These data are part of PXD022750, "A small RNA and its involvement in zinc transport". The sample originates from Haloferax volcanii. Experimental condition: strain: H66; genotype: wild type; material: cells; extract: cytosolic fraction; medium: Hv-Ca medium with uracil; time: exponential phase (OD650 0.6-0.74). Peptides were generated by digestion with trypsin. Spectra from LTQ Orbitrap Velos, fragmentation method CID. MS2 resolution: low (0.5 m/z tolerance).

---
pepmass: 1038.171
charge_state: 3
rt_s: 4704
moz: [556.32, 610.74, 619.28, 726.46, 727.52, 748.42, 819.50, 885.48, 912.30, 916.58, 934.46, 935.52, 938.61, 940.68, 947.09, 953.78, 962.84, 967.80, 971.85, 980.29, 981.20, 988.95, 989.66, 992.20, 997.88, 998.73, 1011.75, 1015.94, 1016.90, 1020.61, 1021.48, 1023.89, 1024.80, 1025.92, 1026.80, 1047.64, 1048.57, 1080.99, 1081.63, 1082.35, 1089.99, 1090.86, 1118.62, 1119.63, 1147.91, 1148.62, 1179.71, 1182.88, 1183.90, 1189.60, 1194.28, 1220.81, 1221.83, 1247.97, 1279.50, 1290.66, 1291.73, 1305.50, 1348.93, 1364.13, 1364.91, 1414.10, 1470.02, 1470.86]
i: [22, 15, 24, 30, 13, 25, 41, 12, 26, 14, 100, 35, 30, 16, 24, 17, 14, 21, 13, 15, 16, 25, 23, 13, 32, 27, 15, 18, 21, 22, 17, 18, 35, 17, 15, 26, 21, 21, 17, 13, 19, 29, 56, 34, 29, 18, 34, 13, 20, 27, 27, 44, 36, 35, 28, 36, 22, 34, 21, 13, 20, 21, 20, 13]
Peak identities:
| m/z | ion |
|---|---|
| 619.28 | y5 |
| 748.42 | y6 +E |
| 819.50 | y7 +A |
| 934.46 | y8 +D |
| 1047.64 | y9 +I |
| 1118.62 | y10 +A |
| 1189.60 | y11 +A |
| 1290.66 | y12 +T |
| 967.80 | y18++ |
| 1179.71 | b10 |
| 912.30 | b16++ |
| 962.84 | b17++ +T |
| 997.88 | b18++ +A |
| 1147.91 | b21++ +AID |
| 1247.97 | b23++ +AE |
| 1305.50 | b24++ +D |
| 1348.93 | b25++ +S |
| 1470.02 | b27++ +EL |
| 935.52 | y8 M+1 |
| 1119.63 | y10 M+1 |
| 1291.73 | y12 M+1 |
Putative peptide: KSEVDTEYNITSVDQLTAAIDAEDSELR (0.90)
Mods: none; Chemical formula: C130H210N34O54; Calculated mass: 3111.4732 Da; Cleavages seen: 12 of 27; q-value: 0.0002; Observed mass: 3111.491 Da